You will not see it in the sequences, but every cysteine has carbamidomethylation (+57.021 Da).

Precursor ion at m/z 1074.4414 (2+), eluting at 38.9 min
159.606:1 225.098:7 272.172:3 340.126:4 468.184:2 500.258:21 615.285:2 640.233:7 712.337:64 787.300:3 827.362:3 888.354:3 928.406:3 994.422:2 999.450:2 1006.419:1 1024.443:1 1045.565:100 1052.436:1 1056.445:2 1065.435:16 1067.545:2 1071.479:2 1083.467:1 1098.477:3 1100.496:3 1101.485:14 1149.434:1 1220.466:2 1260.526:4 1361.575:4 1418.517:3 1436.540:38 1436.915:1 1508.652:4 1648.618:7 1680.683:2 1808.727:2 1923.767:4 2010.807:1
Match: HSDQGDFTCTATDPN[+0.9840]GGNPR (near certain)
Modified residues: deamidation on N15
Formula: C85H126N28O36S
Monoisotopic mass: 2146.8610 Da
Intensity explained: 62%
Cleavages seen: 15 of 19
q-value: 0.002
Protein match: Basement membrane-specific heparan sulfate proteoglycan core protein (WBGene00099475, A0A8R1YA67)
Taxon: Pristionchus pacificus
Observed mass: 2146.868 Da
Order not fixed by the main ion series: G5-D6, G16-N18, P19-R20
Ions assigned: y7 (712.337) | b13 (1436.540) | y5 (500.258) | precursor-H2O++ (1065.435) | b15 (1648.618) | b2 (225.098) | b6 (640.233) | y14 (1508.652) | y13 (1361.575) | b3 (340.126) | y12 (1260.526) | y18 (1923.767) | y9 (928.406) | y2 (272.172) | b7 (787.300) | y11 (1100.496) | b13-H2O (1418.517) | y8 (827.362) | b8 (888.354) | b4 (468.184) | y10 (999.450) | y6 (615.285) | y16 (1680.683) | b11 (1220.466) | b10 (1149.434) | y11-NH3 (1083.467) | y19 (2010.807)

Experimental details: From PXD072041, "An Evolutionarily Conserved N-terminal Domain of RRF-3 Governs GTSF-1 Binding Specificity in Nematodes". Organisms in this study: Caenorhabditis briggsae and Pristionchus pacificus. Gravid adult lysate immunoprecipitation; short SDS-PAGE run, in-gel trypsin digestion, StageTip desalting; nano-LC C18 94 min gradient on Q Exactive Plus, top 10 data-dependent acquisition, label-free quantification with MaxQuant. The sample: material: whole animals (gravid adults); genotype: wild type; treatment: IgG control (rabbit IgG); time: adult; extract: immunoprecipitation. The peptides come from proteins digested with trypsin. Instrument: Q Exactive Plus; fragmentation: HCD.